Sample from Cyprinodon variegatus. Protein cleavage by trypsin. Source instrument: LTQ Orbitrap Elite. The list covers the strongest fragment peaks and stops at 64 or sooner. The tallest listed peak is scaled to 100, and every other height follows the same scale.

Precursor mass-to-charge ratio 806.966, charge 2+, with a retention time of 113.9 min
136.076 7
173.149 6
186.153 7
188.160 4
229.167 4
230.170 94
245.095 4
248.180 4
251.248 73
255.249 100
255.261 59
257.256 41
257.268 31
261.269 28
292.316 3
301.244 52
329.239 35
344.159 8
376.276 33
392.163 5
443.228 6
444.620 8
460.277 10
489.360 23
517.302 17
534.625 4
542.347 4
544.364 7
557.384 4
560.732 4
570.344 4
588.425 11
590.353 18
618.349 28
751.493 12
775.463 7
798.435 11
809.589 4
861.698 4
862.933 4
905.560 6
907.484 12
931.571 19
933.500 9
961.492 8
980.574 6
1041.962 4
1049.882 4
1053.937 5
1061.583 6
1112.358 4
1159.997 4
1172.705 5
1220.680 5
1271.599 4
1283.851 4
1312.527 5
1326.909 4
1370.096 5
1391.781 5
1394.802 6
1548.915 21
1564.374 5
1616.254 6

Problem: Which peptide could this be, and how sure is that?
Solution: [+229.1629]-VMGTPM[+15.9949]YVIK[+229.1629]
ID confidence: 99%

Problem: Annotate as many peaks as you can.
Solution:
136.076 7 immonium Y
173.149 6 ?
186.153 7 ?
188.160 4 ?
229.167 4 ?
230.170 94 whole tag
245.095 4 ?
248.180 4 ?
251.248 73 ?
255.249 100 ?
255.261 59 ?
257.256 41 ?
257.268 31 ?
261.269 28 ?
292.316 3 ?
301.244 52 a1
329.239 35 b1
344.159 8 ?
376.276 33 y1
392.163 5 ?
443.228 6 ?
444.620 8 ?
460.277 10 b2
489.360 23 y2
517.302 17 b3
534.625 4 ?
542.347 4 ?
544.364 7 ?
557.384 4 ?
560.732 4 ?
570.344 4 ?
588.425 11 y3
590.353 18 a4
618.349 28 b4
751.493 12 y4
775.463 7 ?
798.435 11 b6-CH4SO
809.589 4 ?
861.698 4 ?
862.933 4 ?
905.560 6 ?
907.484 12 ?
931.571 19 ?
933.500 9 ?
961.492 8 ?
980.574 6 ?
1041.962 4 ?
1049.882 4 ?
1053.937 5 ?
1061.583 6 ?
1112.358 4 ?
1159.997 4 ?
1172.705 5 ?
1220.680 5 ?
1271.599 4 ?
1283.851 4 ?
1312.527 5 ?
1326.909 4 ?
1370.096 5 ?
1391.781 5 ?
1394.802 6 ?
1548.915 21 ?
1564.374 5 ?
1616.254 6 ?

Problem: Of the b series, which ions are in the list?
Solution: b1, b2, b3 and b4.

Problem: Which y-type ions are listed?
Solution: y1, y2, y3 and y4.